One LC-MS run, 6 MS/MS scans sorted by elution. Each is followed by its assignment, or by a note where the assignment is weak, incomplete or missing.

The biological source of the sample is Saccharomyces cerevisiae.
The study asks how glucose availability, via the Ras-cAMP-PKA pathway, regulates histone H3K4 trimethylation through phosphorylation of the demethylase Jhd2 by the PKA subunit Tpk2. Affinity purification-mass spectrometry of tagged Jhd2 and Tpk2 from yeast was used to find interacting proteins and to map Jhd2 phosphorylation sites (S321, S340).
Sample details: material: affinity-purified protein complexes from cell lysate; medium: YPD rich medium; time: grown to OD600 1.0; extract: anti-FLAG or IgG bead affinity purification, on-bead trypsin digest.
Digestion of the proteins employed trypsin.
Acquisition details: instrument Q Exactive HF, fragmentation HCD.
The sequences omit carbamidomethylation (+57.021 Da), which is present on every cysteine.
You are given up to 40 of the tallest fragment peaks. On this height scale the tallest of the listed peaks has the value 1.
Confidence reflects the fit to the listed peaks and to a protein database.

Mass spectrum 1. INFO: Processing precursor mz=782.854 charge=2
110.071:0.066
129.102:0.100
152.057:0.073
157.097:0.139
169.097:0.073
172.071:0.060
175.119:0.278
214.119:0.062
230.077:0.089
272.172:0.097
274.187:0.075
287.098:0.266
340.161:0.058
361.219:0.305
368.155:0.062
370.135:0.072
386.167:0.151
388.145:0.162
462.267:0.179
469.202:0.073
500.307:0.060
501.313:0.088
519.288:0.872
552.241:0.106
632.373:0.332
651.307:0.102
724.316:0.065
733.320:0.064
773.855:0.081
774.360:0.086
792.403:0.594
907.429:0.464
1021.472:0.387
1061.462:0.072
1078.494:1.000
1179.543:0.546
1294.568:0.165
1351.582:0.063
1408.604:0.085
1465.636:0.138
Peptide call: VGGGDTGNDCLGTSVR
Est. probability: 99%
Backbone bonds with an ion: 15 of 15
Source protein: Glutamate synthase [NADH] (GLT1, Q12680)
Protein positions: 1927-1942
Observed mass: 1563.693 Da
Peptide ends: one end was not made by the enzyme
Order not shown by the fragments: none
Fragment matches:
1078.494	y10
519.288	y5
792.403	y7
1179.543	y11
907.429	y8
1021.472	y9
632.373	y6
361.219	y3
175.119	y1
287.098	internal-GND
462.267	y4
1294.568	y12
388.145	internal-DTGN
386.167	b5
157.097	b2
1465.636	y15
129.102	a2
230.077	internal-ND
774.360	p-H2O^2+ isotope
1408.604	y14
773.855	p-H2O^2+
274.187	y2
469.202	b6-H2O
1061.462	y10-NH3
724.316	y15-H2O^2+
733.320	y15^2+
1351.582	y13
368.155	b5-H2O
214.119	b3
172.071	internal-GN

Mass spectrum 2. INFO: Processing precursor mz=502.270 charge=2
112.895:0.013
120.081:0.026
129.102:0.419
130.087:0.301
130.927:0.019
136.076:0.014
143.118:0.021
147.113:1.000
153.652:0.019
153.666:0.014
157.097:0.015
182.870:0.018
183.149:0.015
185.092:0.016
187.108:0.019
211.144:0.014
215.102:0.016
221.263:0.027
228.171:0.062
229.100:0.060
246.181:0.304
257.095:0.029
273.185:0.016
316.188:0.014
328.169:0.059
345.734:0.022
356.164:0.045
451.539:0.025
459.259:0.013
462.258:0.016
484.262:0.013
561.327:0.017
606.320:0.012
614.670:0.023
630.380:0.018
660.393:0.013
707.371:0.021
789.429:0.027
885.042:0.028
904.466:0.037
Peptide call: VDEVVDSLK
Est. probability: 99%
Backbone bonds with an ion: 6 of 8
Source protein: Ran GTPase-activating protein 1 (RNA1, P11745)
Protein positions: 90-98
Observed mass: 1002.525 Da
Peptide ends: one end was not made by the enzyme
Order not shown by the fragments: D6-L8
Fragment matches:
147.113	y1
129.102	y1-H2O
130.087	y1-NH3
904.466	y8
789.429	y7
187.108	a2
561.327	y5
215.102	b2
462.258	y4
660.393	y6

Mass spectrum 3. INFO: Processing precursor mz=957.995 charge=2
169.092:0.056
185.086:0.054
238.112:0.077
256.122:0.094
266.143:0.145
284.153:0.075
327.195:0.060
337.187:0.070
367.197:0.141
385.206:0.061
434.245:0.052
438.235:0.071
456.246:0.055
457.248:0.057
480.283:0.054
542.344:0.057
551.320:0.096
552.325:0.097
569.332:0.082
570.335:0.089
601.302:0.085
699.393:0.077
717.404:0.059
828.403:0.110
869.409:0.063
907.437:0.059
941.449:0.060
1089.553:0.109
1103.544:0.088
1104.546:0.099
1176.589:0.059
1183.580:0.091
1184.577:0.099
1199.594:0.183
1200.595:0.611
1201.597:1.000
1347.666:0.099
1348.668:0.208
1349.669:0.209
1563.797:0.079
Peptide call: AAGKTTISKWCASALGYK selected as M+2
Est. probability: 70%
Observed mass: 1913.975 Da (M+2 peak)
Fragment matches:
367.197	y3
1184.577	y10 isotope
552.325	y5 isotope
551.320	y5
1183.580	y10
869.409	y8
480.283	y4

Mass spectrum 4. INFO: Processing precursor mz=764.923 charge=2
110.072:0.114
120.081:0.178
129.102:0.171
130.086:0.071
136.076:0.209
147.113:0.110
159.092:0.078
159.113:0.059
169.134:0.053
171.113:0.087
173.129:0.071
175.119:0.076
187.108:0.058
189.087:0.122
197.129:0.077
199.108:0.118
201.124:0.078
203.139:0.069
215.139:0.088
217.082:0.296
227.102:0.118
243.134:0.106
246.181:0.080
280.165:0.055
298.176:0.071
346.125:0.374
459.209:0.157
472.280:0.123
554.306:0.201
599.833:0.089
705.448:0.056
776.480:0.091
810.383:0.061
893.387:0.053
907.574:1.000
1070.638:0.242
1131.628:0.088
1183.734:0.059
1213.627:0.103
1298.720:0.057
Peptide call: SEELYPGRPLAIAL
Est. probability: 90%
Backbone bonds with an ion: 6 of 13
Source protein: Pyruvate kinase 1 (CDC19, P00549)
Protein positions: 70-83
Observed mass: 1527.831 Da
Peptide ends: one end was not made by the enzyme
Order not shown by the fragments: S1-E2, P6-A11, A13-L14
Fragment matches:
907.574	y9
346.125	b3
217.082	b2
1070.638	y10
136.076	Y immonium
459.209	b4
189.087	a2
243.134	internal-EL
1213.627	b11
215.139	internal-EL-CO
203.139	y2

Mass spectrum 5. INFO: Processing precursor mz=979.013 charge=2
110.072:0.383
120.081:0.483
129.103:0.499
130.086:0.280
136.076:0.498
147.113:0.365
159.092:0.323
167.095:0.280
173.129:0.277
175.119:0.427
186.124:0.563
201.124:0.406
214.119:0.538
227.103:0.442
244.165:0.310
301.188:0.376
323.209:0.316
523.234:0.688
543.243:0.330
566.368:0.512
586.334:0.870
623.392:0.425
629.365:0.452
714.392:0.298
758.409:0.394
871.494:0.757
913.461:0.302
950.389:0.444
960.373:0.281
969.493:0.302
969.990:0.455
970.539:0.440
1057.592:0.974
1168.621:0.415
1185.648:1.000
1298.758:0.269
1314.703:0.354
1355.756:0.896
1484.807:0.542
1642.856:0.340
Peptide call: NVTSAEGLQSVLETNLGPK
Est. probability: 99%
Backbone bonds with an ion: 12 of 18
Source protein: T-complex protein 1 subunit zeta (CCT6, P39079)
Protein positions: 22-40
Observed mass: 1956.011 Da
Peptide ends: one end was not made by the enzyme
Order not shown by the fragments: N1-V2, S4-A5, G7-L8, S10-V11, T14-L16
Fragment matches:
1185.648	y11
1057.592	y10
1355.756	y13
871.494	y8
186.124	a2
1484.807	y14
214.119	b2
129.103	y1-H2O
629.365	y6
1168.621	y11-NH3
201.124	internal-VT
758.409	y7
301.188	y3
147.113	y1
1642.856	y16
244.165	y2
130.086	y1-NH3
173.129	internal-VT-CO

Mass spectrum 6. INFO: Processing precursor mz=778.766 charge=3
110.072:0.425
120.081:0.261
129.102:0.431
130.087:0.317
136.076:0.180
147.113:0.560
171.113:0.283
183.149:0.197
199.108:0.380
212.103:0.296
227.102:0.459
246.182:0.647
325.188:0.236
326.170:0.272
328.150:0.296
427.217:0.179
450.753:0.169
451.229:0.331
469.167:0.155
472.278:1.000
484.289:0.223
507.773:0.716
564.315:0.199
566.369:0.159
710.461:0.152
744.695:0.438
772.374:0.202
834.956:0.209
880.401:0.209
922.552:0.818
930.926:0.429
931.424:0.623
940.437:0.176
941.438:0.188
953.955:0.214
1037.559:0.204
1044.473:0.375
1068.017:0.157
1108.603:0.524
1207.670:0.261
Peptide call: LPNIDLPHNLVADPDLLHSIK
Est. probability: 99%
Backbone bonds with an ion: 10 of 20
Source protein: Glycerol-3-phosphate dehydrogenase [NAD(+)] 2, mitochondrial (GPD2, P41911)
Protein positions: 145-165
Observed mass: 2333.276 Da
Peptide ends: one end was not made by the enzyme
Order not shown by the fragments: L1-N3, I4-L6, P7-H8, D13-D15, H18-I20
Fragment matches:
507.773	b9^2+
147.113	y1
1108.603	y10
129.102	y1-H2O
110.072	H immonium
130.087	y1-NH3
326.170	internal-DLP
1207.670	y11
325.188	b3
484.289	y4
834.956	y15^2+
1037.559	y9
564.315	b10^2+
183.149	a2
450.753	b8^2+
710.461	y6